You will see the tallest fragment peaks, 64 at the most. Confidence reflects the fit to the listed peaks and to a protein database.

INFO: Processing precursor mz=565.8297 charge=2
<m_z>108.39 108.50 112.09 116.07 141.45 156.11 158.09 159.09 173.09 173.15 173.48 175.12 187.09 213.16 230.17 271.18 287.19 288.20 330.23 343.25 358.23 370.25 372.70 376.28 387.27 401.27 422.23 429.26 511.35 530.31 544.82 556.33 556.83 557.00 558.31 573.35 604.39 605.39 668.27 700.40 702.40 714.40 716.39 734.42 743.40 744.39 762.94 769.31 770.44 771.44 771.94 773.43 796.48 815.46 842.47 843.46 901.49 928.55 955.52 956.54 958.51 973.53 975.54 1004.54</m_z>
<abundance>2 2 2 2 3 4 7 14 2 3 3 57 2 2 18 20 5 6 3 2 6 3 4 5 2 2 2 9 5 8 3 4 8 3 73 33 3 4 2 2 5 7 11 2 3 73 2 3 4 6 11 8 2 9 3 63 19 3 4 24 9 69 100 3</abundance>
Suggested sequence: [+229.1629]-GAAEWVLR
Match confidence: firm
Modified residues: a TMT 6/10/11-plex tag on the N-terminus; Formula: C49[13C]4H84N13[15N]O13; Share of listed intensity explained: 61%; Bond coverage: 7 of 7; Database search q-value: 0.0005
Ion assignments: 558.31 (b4); 744.39 (b5); 843.46 (b6); 175.12 (y1); 573.35 (y4); 956.54 (b7); 271.18 (y2-NH3); 230.17 (intact tag); 159.09 (immonium W); 716.39 (a5); 429.26 (b3); 815.46 (a6); 773.43 (y6); 530.31 (a4); 556.83 (precursor-H2O++); 158.09 (y1-NH3); 358.23 (b2); 288.20 (y2); 287.19 (b1); 702.40 (y5); 556.33 (y4-NH3); 370.25 (y3-NH3); 330.23 (a2); 928.55 (a7); 112.09 (immonium R-NH3); 401.27 (a3); 213.16 (internal-VL); 387.27 (y3)

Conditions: This one is from Chlamydomonas reinhardtii. The sample: material: extracellular vesicles from culture medium. Protease used: trypsin. MS/MS on Orbitrap Fusion, fragmentation by HCD.